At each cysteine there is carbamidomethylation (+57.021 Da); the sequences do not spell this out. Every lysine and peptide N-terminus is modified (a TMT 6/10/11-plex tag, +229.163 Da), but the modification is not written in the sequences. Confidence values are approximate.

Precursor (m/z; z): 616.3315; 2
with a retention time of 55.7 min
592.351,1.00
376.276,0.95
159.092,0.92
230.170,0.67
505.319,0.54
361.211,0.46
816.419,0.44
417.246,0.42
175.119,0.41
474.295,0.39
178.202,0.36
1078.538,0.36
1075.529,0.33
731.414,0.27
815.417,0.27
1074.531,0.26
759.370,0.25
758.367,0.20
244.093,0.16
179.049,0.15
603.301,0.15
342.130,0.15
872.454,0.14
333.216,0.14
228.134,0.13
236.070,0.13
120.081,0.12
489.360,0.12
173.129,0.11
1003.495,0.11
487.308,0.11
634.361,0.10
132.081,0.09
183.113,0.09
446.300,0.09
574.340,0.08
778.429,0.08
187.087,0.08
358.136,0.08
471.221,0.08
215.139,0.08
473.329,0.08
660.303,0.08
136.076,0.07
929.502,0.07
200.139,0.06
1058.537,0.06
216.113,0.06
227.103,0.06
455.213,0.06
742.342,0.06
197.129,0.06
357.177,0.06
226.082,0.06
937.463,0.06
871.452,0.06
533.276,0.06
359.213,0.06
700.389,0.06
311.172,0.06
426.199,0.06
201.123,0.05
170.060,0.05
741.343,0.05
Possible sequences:
1. MIPEDLER: 98%
Theoretical neutral mass: 1230.6481 Da
Error: +0.3 ppm
Share of listed intensity explained: 27%
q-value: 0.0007
Source protein: Cysteine sulfinic acid decarboxylase (Csad, Q9DBE0)
Location: 219-226
Taxon: Mus musculus
Precursor neutral mass: 1230.648 Da
Fragment matches:
175.12  y1
230.17  cleaved tag
333.22  a1
342.13  int PED
361.21  b1
417.25  y3
446.30  a2
455.21  int IPED
474.30  b2
700.39  b4
741.34  y6-NH3
758.37  y6
815.42  b5
871.45  y7

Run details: The sample analysed here came from Mus musculus. Sample conditions: run type: fraction series; material: liver; genotype: Hlcs floxed; time: 24 h fasted; tmt mix: eGFP-injected control and iCre-injected Hlcs liver knockout; fraction: 20. The proteins were cleaved with trypsin. Spectra were acquired by HCD fragmentation; the instrument was Orbitrap Fusion Lumos.